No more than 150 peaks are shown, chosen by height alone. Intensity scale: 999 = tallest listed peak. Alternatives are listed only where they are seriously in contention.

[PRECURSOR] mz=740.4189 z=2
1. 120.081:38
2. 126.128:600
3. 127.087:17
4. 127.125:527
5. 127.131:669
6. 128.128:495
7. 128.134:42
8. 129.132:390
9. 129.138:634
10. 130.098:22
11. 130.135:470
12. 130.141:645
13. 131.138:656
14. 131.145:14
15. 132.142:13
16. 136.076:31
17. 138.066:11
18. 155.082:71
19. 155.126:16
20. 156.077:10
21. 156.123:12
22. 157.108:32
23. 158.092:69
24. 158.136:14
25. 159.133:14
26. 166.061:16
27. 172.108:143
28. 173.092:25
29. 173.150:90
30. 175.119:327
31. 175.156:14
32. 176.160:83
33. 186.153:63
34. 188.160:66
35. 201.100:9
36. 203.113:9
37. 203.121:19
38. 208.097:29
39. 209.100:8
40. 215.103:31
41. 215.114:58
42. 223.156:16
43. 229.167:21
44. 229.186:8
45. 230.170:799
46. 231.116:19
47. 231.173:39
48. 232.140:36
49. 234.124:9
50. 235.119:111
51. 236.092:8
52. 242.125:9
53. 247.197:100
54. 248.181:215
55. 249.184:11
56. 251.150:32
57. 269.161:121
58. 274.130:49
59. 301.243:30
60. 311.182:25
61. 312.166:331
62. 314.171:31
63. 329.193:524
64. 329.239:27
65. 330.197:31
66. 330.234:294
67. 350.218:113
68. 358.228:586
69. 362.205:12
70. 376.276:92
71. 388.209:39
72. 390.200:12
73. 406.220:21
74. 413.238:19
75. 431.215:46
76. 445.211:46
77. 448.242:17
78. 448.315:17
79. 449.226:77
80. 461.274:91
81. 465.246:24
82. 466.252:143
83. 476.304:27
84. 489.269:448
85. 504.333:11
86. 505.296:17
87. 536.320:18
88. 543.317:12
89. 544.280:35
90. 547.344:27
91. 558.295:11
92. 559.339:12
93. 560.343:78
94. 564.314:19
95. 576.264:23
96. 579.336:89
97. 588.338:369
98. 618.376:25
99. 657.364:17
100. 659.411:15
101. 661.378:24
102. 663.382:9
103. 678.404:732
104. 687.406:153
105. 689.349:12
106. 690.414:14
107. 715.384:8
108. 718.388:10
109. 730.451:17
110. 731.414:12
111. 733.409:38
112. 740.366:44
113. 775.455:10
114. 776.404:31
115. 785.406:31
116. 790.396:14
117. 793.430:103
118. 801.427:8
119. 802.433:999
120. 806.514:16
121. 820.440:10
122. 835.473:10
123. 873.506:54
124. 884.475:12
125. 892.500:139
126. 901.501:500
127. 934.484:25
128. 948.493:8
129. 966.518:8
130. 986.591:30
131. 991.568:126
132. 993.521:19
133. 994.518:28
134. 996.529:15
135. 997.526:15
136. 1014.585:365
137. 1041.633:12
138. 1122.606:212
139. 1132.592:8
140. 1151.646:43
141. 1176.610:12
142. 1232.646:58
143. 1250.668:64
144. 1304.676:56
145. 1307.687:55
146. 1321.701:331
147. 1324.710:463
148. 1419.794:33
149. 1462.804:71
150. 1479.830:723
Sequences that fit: {"[TMT6plex]-QMVVDVLHPGR": "almost certain"}
Theoretical neutral mass: 1478.8231 Da | Neutral mass: 1478.823 Da
Annotated peaks: {"126.128": "reporter", "127.087": "int PG-CO", "127.125": "reporter", "127.131": "reporter", "128.128": "reporter", "128.134": "reporter", "129.132": "reporter", "129.138": "reporter", "130.135": "reporter", "130.141": "reporter", "131.138": "reporter", "131.145": "reporter", "132.142": "reporter iso1", "155.082": "int PG", "157.108": "y1-H2O", "158.092": "y1-NH3", "175.119": "y1", "203.121": "int MV-CO", "215.103": "int VD", "215.114": "y2-NH3", "223.156": "int LH-CO", "230.170": "whole tag", "231.116": "int MV", "231.173": "whole tag iso1", "232.140": "y2", "235.119": "int HP", "251.150": "int LH", "311.182": "y3-H2O", "312.166": "y3-NH3", "314.171": "int VVD", "329.193": "y3", "330.197": "y3 iso1", "330.234": "a1", "350.218": "int VLH", "358.228": "b1", "413.238": "int VVDV", "445.211": "int MVVD", "448.242": "y4-H2O", "449.226": "y4-NH3", "461.274": "a2", "465.246": "int DVLH", "466.252": "y4", "489.269": "b2", "560.343": "a3", "579.336": "y5", "588.338": "b3", "659.411": "a4", "661.378": "y6-NH3", "678.404": "y6", "687.406": "b4", "731.414": "precursor-H2O²⁺", "776.404": "y7-NH3", "785.406": "b5-NH3", "793.430": "y7", "802.433": "b5", "873.506": "a6", "884.475": "b6-NH3", "892.500": "y8", "901.501": "b6", "986.591": "a7", "991.568": "y9", "1014.585": "b7", "1122.606": "y10", "1151.646": "b8", "1479.830": "precursor"}

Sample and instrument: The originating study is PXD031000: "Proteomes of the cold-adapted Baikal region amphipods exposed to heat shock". The sample: organism: Eulimnogammarus cyaneus; material: whole body; mixed conditions: heat shock (24.6 °C, 24 h), control 6 °C before and after exposition, pooled reference. The protease used was trypsin. Tandem mass spectra were obtained on Q Exactive. The peak lists were processed by MaxQuant, which moves fragments of known charge to their 1+ m/z.